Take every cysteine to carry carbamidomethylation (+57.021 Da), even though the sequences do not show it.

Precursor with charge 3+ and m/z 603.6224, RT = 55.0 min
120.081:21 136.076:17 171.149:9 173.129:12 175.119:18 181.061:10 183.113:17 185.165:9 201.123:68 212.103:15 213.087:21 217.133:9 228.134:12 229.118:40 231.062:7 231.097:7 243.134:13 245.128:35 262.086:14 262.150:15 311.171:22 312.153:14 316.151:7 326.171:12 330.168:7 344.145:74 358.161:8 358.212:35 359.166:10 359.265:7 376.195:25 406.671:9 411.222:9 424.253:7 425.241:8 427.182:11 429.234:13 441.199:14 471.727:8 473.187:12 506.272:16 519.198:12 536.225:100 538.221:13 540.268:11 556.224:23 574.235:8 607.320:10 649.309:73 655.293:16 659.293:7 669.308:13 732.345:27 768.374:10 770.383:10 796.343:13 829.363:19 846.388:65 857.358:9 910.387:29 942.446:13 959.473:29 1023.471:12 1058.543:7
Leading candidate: IDDIETVINM(ox)LCNSR
Assignment confidence: 0.99
Chemical formula: C73H125N21O28S2
Intensity explained: 65%
Cleavages seen: 10 of 14
Species: Homo sapiens
Stretches of unproven order: I1-D2, I4-V7
Peak annotations: y1+ = 175.119, a2+ = 201.123, int ET-H2O = 213.087, int IN = 228.134, b2+ = 229.118, int DD = 231.062, int ET = 231.097, int IE = 243.134, y2-NH3+ = 245.128, int NM(ox) = 262.086, y2+ = 262.150, int ETV-H2O = 312.153, a3+ = 316.151, int ETV = 330.168, b3+ = 344.145, int DIE = 358.161, y3-NH3+ = 359.166, y3+ = 376.195, int DDIE = 473.187, y4-NH3+ = 519.198, y4+ = 536.225, y5+ = 649.309, b6-H2O+ = 669.308, y6-CH4SO+ = 732.345, b7-H2O+ = 768.374, y6+ = 796.343, y7-CH4SO+ = 846.388, y7+ = 910.387, y8-CH4SO+ = 959.473, y8+ = 1023.471, y9-CH4SO+ = 1058.543

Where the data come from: Sample source (organism): Homo sapiens. Recorded for this sample: material: ejaculated spermatozoa. Protease for the digest: trypsin. Fragmented by HCD.